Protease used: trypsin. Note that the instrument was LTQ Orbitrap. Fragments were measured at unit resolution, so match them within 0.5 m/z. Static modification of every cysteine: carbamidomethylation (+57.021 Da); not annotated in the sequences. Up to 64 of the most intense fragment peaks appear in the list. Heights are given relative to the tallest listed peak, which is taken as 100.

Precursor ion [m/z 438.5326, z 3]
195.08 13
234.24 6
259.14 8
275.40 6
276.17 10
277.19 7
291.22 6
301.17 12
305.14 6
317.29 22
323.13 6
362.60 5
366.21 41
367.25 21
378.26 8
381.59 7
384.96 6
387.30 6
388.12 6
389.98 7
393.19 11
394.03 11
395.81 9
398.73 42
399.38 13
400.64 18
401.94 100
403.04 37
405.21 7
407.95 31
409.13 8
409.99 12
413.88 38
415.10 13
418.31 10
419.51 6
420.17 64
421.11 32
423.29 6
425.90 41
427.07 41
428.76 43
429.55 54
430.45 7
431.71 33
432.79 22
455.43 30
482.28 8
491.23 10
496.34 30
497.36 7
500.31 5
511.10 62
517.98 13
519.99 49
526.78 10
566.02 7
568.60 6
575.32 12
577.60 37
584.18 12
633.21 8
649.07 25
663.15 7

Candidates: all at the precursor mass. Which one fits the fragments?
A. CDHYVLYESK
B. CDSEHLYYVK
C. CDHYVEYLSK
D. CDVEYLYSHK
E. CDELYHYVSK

E; CDELYHYVSK.

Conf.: confident
Peaks accounted for: 234.24 (y2), 276.17 (b2), 317.29 (y5^2+), 398.73 (y6^2+), 405.21 (b3), 409.99 (b6^2+), 455.43 (y7^2+), 491.23 (b7^2+), 496.34 (y4), 497.36 (y4 isotope), 519.99 (y8^2+), 575.32 (b9-H2O^2+), 577.60 (y9^2+), 584.18 (b9^2+), 633.21 (y5)